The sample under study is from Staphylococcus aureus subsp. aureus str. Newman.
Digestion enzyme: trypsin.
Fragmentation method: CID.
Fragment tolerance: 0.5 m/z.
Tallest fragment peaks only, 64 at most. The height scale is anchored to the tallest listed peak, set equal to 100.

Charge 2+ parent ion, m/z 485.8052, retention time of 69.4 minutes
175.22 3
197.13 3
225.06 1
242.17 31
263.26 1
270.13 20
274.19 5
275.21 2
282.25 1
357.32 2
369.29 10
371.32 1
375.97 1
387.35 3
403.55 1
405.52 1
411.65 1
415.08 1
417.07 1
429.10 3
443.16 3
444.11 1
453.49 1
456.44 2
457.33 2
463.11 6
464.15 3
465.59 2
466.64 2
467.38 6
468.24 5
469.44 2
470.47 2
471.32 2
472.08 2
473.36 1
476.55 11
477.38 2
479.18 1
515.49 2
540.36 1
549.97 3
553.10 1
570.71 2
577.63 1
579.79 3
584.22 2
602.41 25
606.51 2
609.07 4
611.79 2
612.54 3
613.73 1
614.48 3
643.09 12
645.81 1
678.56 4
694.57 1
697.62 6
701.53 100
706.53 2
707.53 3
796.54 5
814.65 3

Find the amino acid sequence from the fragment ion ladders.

Precursor: m/z 485.8052; charge: 2+; neutral mass: 969.596 Da.

y ions, from the C-terminus, starting at water plus a proton (19.018):
y1 175.22: +156.20 = R
y2 274.19: +98.97 = V
y3 387.35: +113.16 = L/I
y4 515.49: +128.14 = K/Q
y5 602.41: +86.92 = S
y6 701.53: +99.12 = V
y7 814.65: +113.12 = L/I
What remains between the final y ion and the whole peptide (MH+)? 155.95 = V with the terminal +57.02

b ions: N-terminus first, starting mass one proton (1.007):
b2 270.13: +269.12 = tentatively L/I + R, order unknown
b3 369.29: +99.16 = V
b 697.62: +328.33 = a gap that this step does not resolve
Beyond the last b ion, up to the whole peptide (MH+, less water): 254.97 = tentatively R + V, order unknown

The peptide in the match is (cam)-VIVSQLVR, at 969.597 Da by calculation. Caveat: nothing in these steps tells L from I or K from Q.

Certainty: 0.85
Peaks accounted for: 175.22 is y1; 274.19 is y2; 387.35 is y3; 515.49 is y4; 602.41 is y5; 701.53 is y6; 814.65 is y7; 270.13 is b2; 369.29 is b3; 697.62 is b6; 242.17 is a2; 476.55 is p-H2O++